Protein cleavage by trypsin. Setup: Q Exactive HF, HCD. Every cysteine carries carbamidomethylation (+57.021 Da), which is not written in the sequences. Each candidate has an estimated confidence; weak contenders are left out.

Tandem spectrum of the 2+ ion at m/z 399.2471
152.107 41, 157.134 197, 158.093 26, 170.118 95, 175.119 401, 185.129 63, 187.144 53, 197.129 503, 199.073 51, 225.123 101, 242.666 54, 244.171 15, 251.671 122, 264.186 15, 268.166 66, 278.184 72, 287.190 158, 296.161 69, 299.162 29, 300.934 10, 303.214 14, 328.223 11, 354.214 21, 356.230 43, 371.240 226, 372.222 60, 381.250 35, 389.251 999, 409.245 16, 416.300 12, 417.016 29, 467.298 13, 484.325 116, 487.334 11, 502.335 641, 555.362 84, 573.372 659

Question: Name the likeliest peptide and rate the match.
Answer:
  (pyro)-QLAITLR (probable, 90%)

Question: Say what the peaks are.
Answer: 389.251 is y3 | 573.372 is y5 | 502.335 is y4 | 197.129 is a2 | 175.119 is y1 | 371.240 is y3-H2O | 157.134 is internal LA-CO | 287.190 is y5++ | 251.671 is y4++ | 484.325 is y4-H2O | 225.123 is b2 | 555.362 is y5-H2O | 278.184 is y5-H2O++ | 296.161 is b3 | 268.166 is a3 | 185.129 is internal LA | 372.222 is y3-NH3 | 242.666 is y4-H2O++ | 381.250 is a4 | 158.093 is y1-NH3 | 409.245 is b4 | 328.223 is internal ITL

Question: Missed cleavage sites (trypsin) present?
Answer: Missed cleavages: none.

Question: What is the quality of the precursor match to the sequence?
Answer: The calculated m/z is 399.2476, so the error is -1.3 ppm.

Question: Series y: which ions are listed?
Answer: y1, y3, y4 and y5.

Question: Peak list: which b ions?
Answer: b2, b3 and b4.